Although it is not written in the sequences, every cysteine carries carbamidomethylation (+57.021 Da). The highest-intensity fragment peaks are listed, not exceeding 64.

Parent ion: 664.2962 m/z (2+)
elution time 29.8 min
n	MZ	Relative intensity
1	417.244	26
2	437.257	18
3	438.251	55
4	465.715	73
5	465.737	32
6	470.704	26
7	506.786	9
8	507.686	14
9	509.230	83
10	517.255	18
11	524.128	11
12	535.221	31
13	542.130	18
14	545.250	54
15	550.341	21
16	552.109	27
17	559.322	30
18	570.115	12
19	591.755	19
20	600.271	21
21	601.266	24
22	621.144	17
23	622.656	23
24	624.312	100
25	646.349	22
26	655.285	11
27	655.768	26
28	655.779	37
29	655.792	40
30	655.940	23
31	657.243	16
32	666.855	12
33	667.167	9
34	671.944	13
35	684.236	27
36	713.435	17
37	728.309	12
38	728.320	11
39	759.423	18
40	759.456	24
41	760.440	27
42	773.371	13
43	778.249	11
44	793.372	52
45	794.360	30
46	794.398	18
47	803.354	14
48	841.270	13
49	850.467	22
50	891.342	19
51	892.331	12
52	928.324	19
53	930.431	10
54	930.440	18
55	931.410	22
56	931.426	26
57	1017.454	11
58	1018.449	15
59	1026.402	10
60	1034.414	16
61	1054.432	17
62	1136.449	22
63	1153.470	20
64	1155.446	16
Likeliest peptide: [Gln->pyro-Glu]-QQASHY[Phospho]LYVR
ID confidence: 99%
Elemental formula: C57H83N16O19P
Precursor mass error: +1.5 ppm
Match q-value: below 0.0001
Peak assignments: 437.26 is y3 | 465.72 is y6^2+ | 509.23 is y7^2+ | 535.22 is b5 | 550.34 is y4 | 600.27 is y9-NH3^2+ | 655.29 is precursor-H2O^2+ | 655.78 is precursor-NH3^2+ | 657.24 is int. HY[Phospho]LY | 778.25 is b6 | 793.37 is y5 | 891.34 is b7 | 930.43 is y6 | 1017.45 is y7 | 1136.45 is b9-NH3 | 1153.47 is b9

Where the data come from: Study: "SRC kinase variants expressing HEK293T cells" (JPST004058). In terms of species, the sample is from Homo sapiens. Sample details: strain: HEK293T; material: cell lysate; extract: TiO2 phosphopeptide enrichment. Proteins were subjected to digestion with trypsin.